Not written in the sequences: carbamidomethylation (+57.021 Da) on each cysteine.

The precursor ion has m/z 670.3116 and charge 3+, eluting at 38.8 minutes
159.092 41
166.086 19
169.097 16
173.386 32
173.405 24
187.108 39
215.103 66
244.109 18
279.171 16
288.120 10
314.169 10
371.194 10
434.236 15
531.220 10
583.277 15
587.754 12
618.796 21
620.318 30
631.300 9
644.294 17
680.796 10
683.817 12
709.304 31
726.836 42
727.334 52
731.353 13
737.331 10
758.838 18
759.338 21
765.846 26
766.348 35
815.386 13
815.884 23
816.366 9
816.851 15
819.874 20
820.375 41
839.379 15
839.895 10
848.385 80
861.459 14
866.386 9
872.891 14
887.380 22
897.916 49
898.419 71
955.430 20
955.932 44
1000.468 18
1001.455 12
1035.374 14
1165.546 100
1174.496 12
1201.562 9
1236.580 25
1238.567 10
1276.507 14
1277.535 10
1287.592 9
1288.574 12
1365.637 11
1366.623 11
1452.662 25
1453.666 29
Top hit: VDVGWSEAPEAHHWELF
Probability: 0.99
Could also be: nothing close
PTMs: none
Chemical formula: C94H125N23O27
Monoisotopic mass: 2007.9115 Da
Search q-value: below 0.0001
Source protein: Uncharacterized protein (FEAC_01460, A0A0D8FYK0)
Location: 15-31
Species: Ferrimicrobium acidiphilum
Measured neutral mass: 2007.913 Da
Order not shown by the fragments: P9-H12, H13-E15
Fragment ions:
159.092 41 Imm-W
166.086 19 y_1
169.097 16 internal-AP
173.386 32 n/a
173.405 24 n/a
187.108 39 a_2
215.103 66 b_2
244.109 18 internal-GW
279.171 16 y_2
288.120 10 internal-SEA
314.169 10 b_3
371.194 10 b_4
434.236 15 n/a
531.220 10 n/a
583.277 15 y_9(2+)
587.754 12 n/a
618.796 21 y_10(2+)
620.318 30 n/a
631.300 9 n/a
644.294 17 n/a
680.796 10 n/a
683.817 12 n/a
709.304 31 n/a
726.836 42 y_12(2+)
727.334 52 y_12(2+) 13C
731.353 13 y_5
737.331 10 n/a
758.838 18 n/a
759.338 21 n/a
765.846 26 n/a
766.348 35 n/a
815.386 13 n/a
815.884 23 n/a
816.366 9 n/a
816.851 15 n/a
819.874 20 y_13(2+)
820.375 41 n/a
839.379 15 y_14-H2O(2+)
839.895 10 n/a
848.385 80 y_14(2+)
861.459 14 n/a
866.386 9 n/a
872.891 14 n/a
887.380 22 n/a
897.916 49 y_15(2+)
898.419 71 y_15(2+) 13C
955.430 20 y_16(2+)
955.932 44 y_16(2+) 13C
1000.468 18 n/a
1001.455 12 n/a
1035.374 14 n/a
1165.546 100 y_9
1174.496 12 n/a
1201.562 9 n/a
1236.580 25 y_10
1238.567 10 n/a
1276.507 14 n/a
1277.535 10 n/a
1287.592 9 n/a
1288.574 12 n/a
1365.637 11 y_11
1366.623 11 n/a
1452.662 25 y_12
1453.666 29 y_12 13C

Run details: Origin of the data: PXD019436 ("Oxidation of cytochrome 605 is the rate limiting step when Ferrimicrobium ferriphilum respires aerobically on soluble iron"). In terms of species, the sample is from Ferrimicrobium acidiphilum DSM 19497. Experimental condition: run type: fraction series; strain: DSM 19497; material: cells; fraction: basic reverse phase fraction 10. The protease here was trypsin. MS2 spectra: HCD, acquired on Orbitrap Fusion.